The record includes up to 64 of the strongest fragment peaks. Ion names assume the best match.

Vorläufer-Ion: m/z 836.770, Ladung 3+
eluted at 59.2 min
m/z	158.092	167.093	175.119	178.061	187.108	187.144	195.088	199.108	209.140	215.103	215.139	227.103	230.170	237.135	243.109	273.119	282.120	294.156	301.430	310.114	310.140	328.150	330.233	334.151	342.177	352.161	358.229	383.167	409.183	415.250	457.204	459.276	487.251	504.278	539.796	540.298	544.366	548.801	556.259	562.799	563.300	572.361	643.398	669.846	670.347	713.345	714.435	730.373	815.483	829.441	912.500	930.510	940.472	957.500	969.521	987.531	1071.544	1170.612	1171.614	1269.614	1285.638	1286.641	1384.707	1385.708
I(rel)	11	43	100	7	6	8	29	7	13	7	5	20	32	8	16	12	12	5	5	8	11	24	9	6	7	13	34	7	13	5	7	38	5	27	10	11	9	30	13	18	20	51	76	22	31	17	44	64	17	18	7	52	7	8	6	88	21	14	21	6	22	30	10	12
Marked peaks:
175.119: y1
504.278: y4
730.373: y6
829.441: y7
957.500: y8
1071.544: y9
1170.612: y10
1285.638: y11
1384.707: y12
358.229: b1
459.276: b2
572.361: b3
643.398: b4
714.435: b5
815.483: b6
930.510: b7
987.531: b8
562.799: b9^2
669.846: b11^2
158.092: y1-NH3
273.119: y2-NH3
487.251: y4-NH3
713.345: y6-NH3
940.472: y8-NH3
912.500: b7-H2O
969.521: b8-H2O
330.233: a1
544.366: a3
167.093: internal GH-CO
187.108: internal VD-CO
187.144: internal TL-CO
195.088: internal GH
199.108: internal PE-CO
209.140: internal HV-CO
215.103: internal VD
215.139: internal TL
227.103: internal PE
237.135: internal HV
243.109: internal NQ
294.156: internal GHV
310.114: internal DGH
310.140: internal PET-H2O
328.150: internal PET
342.177: internal VNQ
352.161: internal HVD
409.183: internal DGHV
457.204: internal DVNQ
556.259: internal PETLD
230.170: intact tag
563.300: b9^2 M+1
670.347: b11^2 M+1
1286.641: y11 M+1
1385.708: y12 M+1
Candidate sequences:
  [TMT6plex]-QTLAATDGHVDVNQVPETLDR (prob. 0.99)
Modified residues: a TMT 6/10/11-plex tag on the N-terminus | Molecular formula: C103[13C]4H175N30[15N]O38 | Share of listed intensity explained: 91% | Bond coverage: 17 of 20 | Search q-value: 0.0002 | Species: Mus musculus | Measured neutral mass: 2507.288 Da | Order not fixed by the main ion series: P16-E17, T18-D20

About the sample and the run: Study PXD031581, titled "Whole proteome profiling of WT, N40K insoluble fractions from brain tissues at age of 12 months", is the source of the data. Organism: Mus musculus. Conditions of this sample: run type: fraction series; material: hippocampus; time: 12 months of age; extract: RIPA-insoluble fraction (8 M urea, 2% SDS); tmt mix: wild type and N40K transgenic; fraction: 25. For digestion, trypsin was used. Acquisition details: instrument Q Exactive HF, fragmentation HCD.